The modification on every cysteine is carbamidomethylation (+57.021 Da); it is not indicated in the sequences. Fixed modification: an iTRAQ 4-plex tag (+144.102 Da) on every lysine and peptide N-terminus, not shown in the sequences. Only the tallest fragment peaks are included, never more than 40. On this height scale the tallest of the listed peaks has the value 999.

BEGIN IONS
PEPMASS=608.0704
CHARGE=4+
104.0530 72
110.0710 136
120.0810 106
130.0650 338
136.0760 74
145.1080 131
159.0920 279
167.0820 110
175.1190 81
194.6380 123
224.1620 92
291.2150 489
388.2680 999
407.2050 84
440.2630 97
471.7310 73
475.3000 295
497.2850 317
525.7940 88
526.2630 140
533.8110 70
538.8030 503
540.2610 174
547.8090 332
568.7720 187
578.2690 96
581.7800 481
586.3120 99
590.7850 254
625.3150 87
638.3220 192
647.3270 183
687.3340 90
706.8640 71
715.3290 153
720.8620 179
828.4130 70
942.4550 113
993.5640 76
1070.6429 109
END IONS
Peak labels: 291.2150 (y1); 388.2680 (y2); 194.6380 (y2^2); 475.3000 (y3); 407.2050 (b2); 578.2690 (b5); 715.3290 (b6); 828.4130 (b7); 942.4550 (b8); 471.7310 (b8^2); 540.2610 (b9^2); 590.7850 (b10^2); 647.3270 (b11^2); 720.8620 (b12^2); 581.7800 (b10-H2O^2); 638.3220 (b11-H2O^2); 687.3340 (a6); 110.0710 (imm. H); 120.0810 (imm. F); 159.0920 (imm. W); 145.1080 (cleaved tag)
Ranking:
#1 FN(+0.98)GGGHINHTIFWTNLSPK (secure, 98%)
Molecular formula: C107[13C]6H165N29[15N]2O29
Calculated monoisotopic mass: 2428.2531 Da
Precursor mass error: -0.3 ppm
Intensity explained: 61%
Bonds covered: 12 of 18
Organism: Mus musculus
Order not shown by the fragments: F1-N2, W13-L16

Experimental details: Species of origin: Mus musculus. Sample conditions: material: sperm; itraq mix: Cmtm4 knockout and wild type. Peptides were produced with trypsin as the protease. Instrument of acquisition: Q Exactive.